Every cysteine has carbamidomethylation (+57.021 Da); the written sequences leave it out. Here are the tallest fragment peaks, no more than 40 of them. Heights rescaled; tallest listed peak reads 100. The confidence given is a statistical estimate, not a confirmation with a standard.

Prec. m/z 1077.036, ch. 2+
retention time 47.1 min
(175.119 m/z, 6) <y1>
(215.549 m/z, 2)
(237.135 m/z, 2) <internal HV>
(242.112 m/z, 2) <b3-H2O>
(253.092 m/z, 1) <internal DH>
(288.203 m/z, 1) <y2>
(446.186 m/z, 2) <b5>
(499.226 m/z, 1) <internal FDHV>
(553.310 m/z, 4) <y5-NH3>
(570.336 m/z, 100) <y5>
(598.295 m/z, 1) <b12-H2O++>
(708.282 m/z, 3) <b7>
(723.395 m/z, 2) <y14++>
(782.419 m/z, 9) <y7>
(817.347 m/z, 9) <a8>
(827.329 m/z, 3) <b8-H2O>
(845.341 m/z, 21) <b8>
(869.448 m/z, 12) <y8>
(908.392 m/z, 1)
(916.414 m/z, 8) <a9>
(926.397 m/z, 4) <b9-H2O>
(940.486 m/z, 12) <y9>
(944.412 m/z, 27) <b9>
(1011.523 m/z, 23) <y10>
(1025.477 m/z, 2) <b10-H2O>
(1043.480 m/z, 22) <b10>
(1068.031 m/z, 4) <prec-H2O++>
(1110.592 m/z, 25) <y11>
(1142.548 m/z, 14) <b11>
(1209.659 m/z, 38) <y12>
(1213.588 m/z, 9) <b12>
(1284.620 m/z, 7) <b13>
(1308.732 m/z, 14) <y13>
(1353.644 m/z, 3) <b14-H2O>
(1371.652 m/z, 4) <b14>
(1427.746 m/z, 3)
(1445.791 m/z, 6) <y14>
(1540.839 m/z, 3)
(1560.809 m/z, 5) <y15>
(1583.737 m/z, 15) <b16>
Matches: {"STAADFDHVVVAASPDPANLR": "near certain, 99%"}
Formula: C93H145N27O32
Calculated monoisotopic mass: 2152.0549 Da
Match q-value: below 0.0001
Organism: Frankia alni
Precursor neutral mass: 2152.057 Da
Order not shown by the fragments: S1-D5, P15-D16, P17-N19

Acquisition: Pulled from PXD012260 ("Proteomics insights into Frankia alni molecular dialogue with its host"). The sample is from Frankia alni ACN14a. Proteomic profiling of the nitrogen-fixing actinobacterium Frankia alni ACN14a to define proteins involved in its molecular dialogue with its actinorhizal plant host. The proteins underwent trypsin digestion. These spectra were measured on Q Exactive.